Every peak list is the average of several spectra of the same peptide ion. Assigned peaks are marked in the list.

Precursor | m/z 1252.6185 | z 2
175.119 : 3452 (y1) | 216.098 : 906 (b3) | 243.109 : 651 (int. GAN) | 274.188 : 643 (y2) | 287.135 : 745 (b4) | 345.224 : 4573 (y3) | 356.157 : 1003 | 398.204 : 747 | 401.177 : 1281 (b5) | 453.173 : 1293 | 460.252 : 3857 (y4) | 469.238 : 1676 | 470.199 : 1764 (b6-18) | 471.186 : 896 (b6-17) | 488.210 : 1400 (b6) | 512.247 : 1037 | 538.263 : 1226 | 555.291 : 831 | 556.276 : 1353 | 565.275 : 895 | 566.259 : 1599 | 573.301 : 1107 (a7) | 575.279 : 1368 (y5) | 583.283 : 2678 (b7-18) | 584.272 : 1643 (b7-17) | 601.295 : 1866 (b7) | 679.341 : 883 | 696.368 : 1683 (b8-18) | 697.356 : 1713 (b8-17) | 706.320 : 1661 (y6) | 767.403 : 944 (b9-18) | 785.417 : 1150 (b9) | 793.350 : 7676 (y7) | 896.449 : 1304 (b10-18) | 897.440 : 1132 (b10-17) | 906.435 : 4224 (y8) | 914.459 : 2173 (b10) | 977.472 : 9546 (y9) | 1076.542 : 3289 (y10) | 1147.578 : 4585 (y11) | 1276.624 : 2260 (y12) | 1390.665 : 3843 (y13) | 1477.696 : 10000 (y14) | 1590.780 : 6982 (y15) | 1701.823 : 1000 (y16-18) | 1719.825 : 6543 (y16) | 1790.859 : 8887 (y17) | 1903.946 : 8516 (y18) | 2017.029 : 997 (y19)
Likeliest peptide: ASGANSILAELSNEAVALSMDDAVR, 99%
Bonds covered: 22 of 24
Source protein: 3-hydroxy-5-phosphonooxypentane-2,4-dione thiolase (lsrF, P76143)
Protein's organism: Escherichia coli
Stretches of unproven order: A1-G3

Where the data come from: This one is from Escherichia coli. MS/MS fragmentation: HCD.